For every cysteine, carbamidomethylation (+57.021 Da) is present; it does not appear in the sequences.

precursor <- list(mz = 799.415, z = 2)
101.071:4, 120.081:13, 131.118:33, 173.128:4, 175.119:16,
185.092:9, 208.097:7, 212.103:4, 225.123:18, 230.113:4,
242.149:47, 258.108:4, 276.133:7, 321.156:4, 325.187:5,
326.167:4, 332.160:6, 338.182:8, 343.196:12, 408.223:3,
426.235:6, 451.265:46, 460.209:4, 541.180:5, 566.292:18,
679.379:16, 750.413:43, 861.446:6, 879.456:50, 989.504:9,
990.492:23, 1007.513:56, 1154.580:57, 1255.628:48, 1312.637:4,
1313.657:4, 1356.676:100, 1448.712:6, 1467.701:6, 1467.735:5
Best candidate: LQTTFQEALDLYR (prob. 0.99)
Modified residues: none; Formula: C72H112N18O23; Calculated monoisotopic mass: 1596.8148 Da; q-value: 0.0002; Measured neutral mass: 1596.815 Da; Residues whose order the peaks leave open: L1-Q2
Peaks accounted for: 175.12 = y1; 338.18 = y2; 451.27 = y3; 566.29 = y4; 679.38 = y5; 750.41 = y6; 879.46 = y7; 1007.51 = y8; 1154.58 = y9; 1255.63 = y10; 1356.68 = y11; 242.15 = b2; 343.20 = b3; 321.16 = y2-NH3; 861.45 = y7-H2O; 989.50 = y8-H2O; 990.49 = y8-NH3; 1467.70 = y12-NH3; 225.12 = b2-NH3; 325.19 = b3-H2O; 326.17 = b3-NH3; 426.24 = b4-H2O; 212.10 = int QT-H2O; 230.11 = int QT; 258.11 = int QE; 276.13 = int FQ; 101.07 = immonium Q; 120.08 = immonium F

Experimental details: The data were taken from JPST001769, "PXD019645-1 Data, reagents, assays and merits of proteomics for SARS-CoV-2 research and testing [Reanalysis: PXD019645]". The peptides come from proteins digested with trypsin. Spectra from Orbitrap Fusion Lumos.